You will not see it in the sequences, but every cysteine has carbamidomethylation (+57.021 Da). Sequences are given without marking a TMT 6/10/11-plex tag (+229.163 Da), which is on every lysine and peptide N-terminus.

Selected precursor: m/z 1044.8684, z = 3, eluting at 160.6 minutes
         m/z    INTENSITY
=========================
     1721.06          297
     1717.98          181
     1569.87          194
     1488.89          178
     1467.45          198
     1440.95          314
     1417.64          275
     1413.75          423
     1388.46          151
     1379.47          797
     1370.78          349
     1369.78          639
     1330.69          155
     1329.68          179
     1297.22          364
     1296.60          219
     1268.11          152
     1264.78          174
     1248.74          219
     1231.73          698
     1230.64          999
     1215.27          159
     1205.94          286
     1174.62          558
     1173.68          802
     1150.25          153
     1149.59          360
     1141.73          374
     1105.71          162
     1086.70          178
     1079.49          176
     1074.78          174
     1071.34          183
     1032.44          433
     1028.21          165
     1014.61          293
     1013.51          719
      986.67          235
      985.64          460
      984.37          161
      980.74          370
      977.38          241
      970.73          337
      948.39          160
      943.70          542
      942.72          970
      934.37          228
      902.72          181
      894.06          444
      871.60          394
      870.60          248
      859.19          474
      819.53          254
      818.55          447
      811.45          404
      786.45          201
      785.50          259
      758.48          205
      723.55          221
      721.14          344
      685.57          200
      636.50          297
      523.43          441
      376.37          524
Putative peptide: EGAAEALAAGADIAEFSVGGMDFSLFK, probability 0.99
Mods: only the fixed ones
Monoisotopic mass: 3131.5891 Da
Cleavages seen: 19 of 26
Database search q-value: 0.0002
Protein match: UDP-glucose:glycoprotein glucosyltransferase 1 (UGGT1, Q9NYU2)
Position in protein: 836-862
Taxon: Homo sapiens
Measured neutral mass: 3131.583 Da
What each peak is: 376.37 [y1], 523.43 [y2], 636.50 [y3], 723.55 [y4], 870.60 [y5], 985.64 [y6], 1173.68 [y8], 1230.64 [y9], 1329.68 [y10], 1032.44 [y17^2], 758.48 [b6], 871.60 [b7], 942.72 [b8], 1013.51 [b9], 1141.73 [b11], 1369.78 [b13], 685.57 [b13^2], 1440.95 [b14], 721.14 [b14^2], 1569.87 [b15], 785.50 [b15^2], 859.19 [b16^2], 902.72 [b17^2], 980.74 [b19^2], 1074.78 [b21^2], 1205.94 [b23^2], 1379.47 [b26^2], 943.70 [b8 iso1], 986.67 [y6 iso1], 1014.61 [b9 iso1], 1174.62 [y8 iso1], 1231.73 [y9 iso1], 1330.69 [y10 iso1], 1370.78 [b13 iso1]

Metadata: The specimen is from Homo sapiens. Digest: trypsin. Tandem mass spectra were obtained on Orbitrap Fusion Lumos by means of CID fragmentation. Fragment masses are of low resolution, good to about 0.5 m/z.